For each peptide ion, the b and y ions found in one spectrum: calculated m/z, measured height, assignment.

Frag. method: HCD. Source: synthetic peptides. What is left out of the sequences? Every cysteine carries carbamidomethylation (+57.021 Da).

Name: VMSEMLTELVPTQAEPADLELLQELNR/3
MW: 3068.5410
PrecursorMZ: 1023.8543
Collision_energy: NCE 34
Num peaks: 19
175.1190 29 y1+
289.1619 11 y2+
318.1482 4 b3+
402.2459 11 y3+
531.2885 10 y4+
578.2313 4 b5+
659.3471 20 y5+
691.3154 4 b6+
705.8830 7 y12++
772.4312 23 y6+
885.5153 19 y7+
921.4056 10 b8+
1014.5579 16 y8+
1127.6418 16 y9+
1242.6688 18 y10+
1313.7059 10 y11+
1410.7587 100 y12+
1539.8013 9 y13+
1610.8384 7 y14+

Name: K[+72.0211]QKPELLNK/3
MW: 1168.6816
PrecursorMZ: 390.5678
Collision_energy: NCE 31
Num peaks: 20
131.0815 4 y2++
147.1128 100 y1+
165.0946 2 b2++
261.1557 16 y2+
277.6685 1 b4++
329.1819 31 b2+
342.1898 4 b5++
357.2133 14 y6++
374.2398 19 y3+
398.7318 18 b6++
421.2607 18 y7++
455.2738 3 b7++
457.2769 6 b3+
485.2900 2 y8++
487.3239 20 y4+
616.3665 8 y5+
683.3723 9 b5+
713.4192 20 y6+
796.4564 10 b6+
909.5404 3 b7+

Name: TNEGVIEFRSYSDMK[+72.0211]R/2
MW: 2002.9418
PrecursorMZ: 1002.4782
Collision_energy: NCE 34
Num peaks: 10
175.1190 100 y1+
216.0979 64 b2+
345.1405 24 b3+
402.1619 42 b4+
501.2303 35 b5+
614.3144 14 b6+
708.3345 10 y5+
743.3570 36 b7+
890.4254 52 b8+
915.4224 16 b15++

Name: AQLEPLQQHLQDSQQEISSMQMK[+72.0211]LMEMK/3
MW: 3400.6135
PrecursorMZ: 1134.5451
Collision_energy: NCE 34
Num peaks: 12
147.1128 20 y1+
200.1030 100 b2+
278.1533 14 y2+
313.1870 34 b3+
442.2296 11 b4+
538.2364 18 y4+
651.3204 20 y5+
982.4770 17 y7+
1110.5356 12 y8+
1241.5760 16 y9+
1328.6082 19 y10+
1415.6401 30 y11+

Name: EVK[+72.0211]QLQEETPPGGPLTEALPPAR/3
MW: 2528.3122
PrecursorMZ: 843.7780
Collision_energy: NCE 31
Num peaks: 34
175.1190 14 y1+
220.6344 3 y4++
343.2088 5 y3+
399.7214 1 b6++
427.7402 1 y8++
429.2344 11 b3+
440.2616 52 y4+
464.2427 2 b7++
484.2822 36 y9++
532.8086 2 y10++
553.3456 8 y5+
557.2930 6 b4+
579.2878 2 b9++
624.3828 8 y6+
638.3564 11 y13++
670.3770 10 b5+
686.8828 100 y14++
737.4066 6 y15++
753.4254 6 y7+
798.4356 3 b6+
838.4305 3 b15++
854.4730 12 y8+
927.4782 2 b7+
930.4785 2 y18++
967.5571 1 y9+
1045.5363 11 b19++
1056.5208 1 b8+
1064.6099 4 y10+
1121.6313 2 y11+
1157.5685 5 b9+
1178.6528 5 y12+
1275.7056 13 y13+
1372.7583 7 y14+
1602.8486 1 y16+

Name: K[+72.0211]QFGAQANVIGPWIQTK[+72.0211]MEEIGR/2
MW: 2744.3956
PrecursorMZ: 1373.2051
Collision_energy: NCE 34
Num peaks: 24
175.1190 31 y1+
232.1404 18 y2+
329.1819 53 b2+
345.2245 16 y3+
474.2671 20 y4+
476.2504 26 b3+
533.2719 5 b4+
603.3097 12 y5+
604.3090 14 b5+
732.3675 8 b6+
734.3502 17 y6+
803.4046 10 b7+
917.4476 6 b8+
934.4662 14 y7+
1016.5160 10 b9+
1035.5139 19 y8+
1129.6000 3 b10+
1163.5725 31 y9+
1276.6566 13 y10+
1559.7887 44 y12+
1616.8101 100 y13+
1729.8942 46 y14+
1828.9625 9 y15+
1943.0055 11 y16+

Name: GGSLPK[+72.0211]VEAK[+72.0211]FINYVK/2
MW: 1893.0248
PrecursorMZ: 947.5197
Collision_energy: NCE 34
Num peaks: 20
147.1128 30 y1+
202.0822 90 b3+
246.1812 28 y2+
315.1663 16 b4+
409.2445 32 y3+
412.2191 10 b5+
523.2875 63 y4+
592.3215 4 y9++
612.3351 4 b6+
636.3715 39 y5+
711.4036 4 b7+
783.4399 53 y6+
790.4401 45 y12++
874.4669 4 b15++
983.5560 36 y7+
1054.5931 46 y8+
1183.6357 100 y9+
1282.7042 78 y10+
1482.8203 17 y11+
1579.8730 77 y12+

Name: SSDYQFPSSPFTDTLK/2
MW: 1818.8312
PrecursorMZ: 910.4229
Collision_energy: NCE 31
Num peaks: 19
147.1128 22 y1+
175.0713 9 b2+
260.1969 1 y2+
290.0983 45 b3+
361.2445 24 y3+
453.1616 25 b4+
476.2715 16 y4+
581.2202 19 b5+
728.2886 21 b6+
821.4404 30 y7+
823.3909 10 y14++
908.4724 30 y8+
912.3734 3 b8+
995.5044 13 y9+
999.4054 5 b9+
1092.5571 100 y10+
1239.6256 66 y11+
1367.6842 2 y12+
1530.7474 7 y13+

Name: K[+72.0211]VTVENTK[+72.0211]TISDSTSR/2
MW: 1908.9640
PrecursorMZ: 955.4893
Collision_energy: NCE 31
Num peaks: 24
175.1190 37 y1+
262.1510 11 y2+
300.1918 100 b2+
363.1987 12 y3+
401.2395 93 b3+
450.2307 58 y4+
500.3079 24 b4+
565.2576 23 y5+
573.3060 4 b9++
629.3505 12 b5+
652.2897 67 y6+
743.3934 8 b6+
765.3737 34 y7+
844.4411 9 b7+
866.4214 72 y8+
1044.5571 1 b8+
1066.5375 48 y9+
1145.6049 1 b9+
1167.5852 42 y10+
1281.6281 62 y11+
1410.6707 77 y12+
1509.7391 22 y13+
1610.7867 75 y14+
1709.8552 4 y15+